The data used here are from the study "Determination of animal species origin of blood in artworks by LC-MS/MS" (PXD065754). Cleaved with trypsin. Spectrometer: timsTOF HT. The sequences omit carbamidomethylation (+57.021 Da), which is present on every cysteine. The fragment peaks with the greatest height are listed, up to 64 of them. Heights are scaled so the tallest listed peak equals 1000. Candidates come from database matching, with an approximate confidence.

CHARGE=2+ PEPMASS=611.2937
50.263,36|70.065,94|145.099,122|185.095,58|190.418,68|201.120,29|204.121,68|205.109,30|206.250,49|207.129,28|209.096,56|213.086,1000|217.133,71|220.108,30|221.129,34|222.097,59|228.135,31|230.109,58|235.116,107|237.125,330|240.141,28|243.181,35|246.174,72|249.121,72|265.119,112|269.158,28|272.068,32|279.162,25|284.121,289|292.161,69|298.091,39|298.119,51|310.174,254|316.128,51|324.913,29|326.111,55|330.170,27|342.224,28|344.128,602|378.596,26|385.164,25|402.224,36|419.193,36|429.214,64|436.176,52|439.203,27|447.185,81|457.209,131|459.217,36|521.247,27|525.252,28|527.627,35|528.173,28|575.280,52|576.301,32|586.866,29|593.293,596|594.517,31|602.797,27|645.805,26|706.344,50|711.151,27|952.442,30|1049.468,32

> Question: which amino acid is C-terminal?
Lysine [K].

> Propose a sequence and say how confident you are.
TAPDMIPGEYK [98%]

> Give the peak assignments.
- 70.065: imm(P)
- 145.099: a2
- 284.121: APD internal
- 310.174: y2
- 344.128: PDM internal
- 447.185: PGEY internal
- 457.209: PDMI internal
- 525.252: y9^2
- 575.280: y5-18
- 593.293: y5
- 952.442: y8